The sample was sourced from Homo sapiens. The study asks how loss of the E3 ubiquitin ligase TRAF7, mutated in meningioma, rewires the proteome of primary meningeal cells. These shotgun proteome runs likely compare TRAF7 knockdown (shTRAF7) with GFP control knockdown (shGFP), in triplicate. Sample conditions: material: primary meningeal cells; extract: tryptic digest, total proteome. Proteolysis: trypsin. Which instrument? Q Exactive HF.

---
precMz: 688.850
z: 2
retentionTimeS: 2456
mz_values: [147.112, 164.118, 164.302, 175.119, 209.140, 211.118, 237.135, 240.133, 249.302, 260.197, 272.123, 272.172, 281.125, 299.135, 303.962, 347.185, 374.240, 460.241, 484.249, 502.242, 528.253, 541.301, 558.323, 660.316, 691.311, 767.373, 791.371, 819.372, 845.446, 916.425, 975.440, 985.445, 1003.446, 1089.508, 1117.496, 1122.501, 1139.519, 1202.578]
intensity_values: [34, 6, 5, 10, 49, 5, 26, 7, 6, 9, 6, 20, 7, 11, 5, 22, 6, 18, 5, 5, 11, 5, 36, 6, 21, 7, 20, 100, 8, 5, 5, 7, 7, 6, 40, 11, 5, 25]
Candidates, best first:
  ARGNEYQPSNIK, probability 0.99
PTMs: none
Formula: C58H93N19O20
Calculated monoisotopic mass: 1375.6844 Da
Share of listed intensity explained: 53%
Protein: Large ribosomal subunit protein bL34m (MRPL34, Q9BQ48)
Protein positions: 48-59
Organism: Homo sapiens
Stretches of unproven order: A1-E5
Fragment matches:
- y1, 147.11
- b2-NH3, 211.12
- y2, 260.20
- internal PSN-H2O, 281.13
- internal PSN, 299.14
- y3, 374.24
- b5, 528.25
- y5-NH3, 541.30
- y5, 558.32
- b6, 691.31
- b7, 819.37
- b8, 916.43
- b9-H2O, 985.45
- b9, 1003.45
- a10, 1089.51
- b10, 1117.50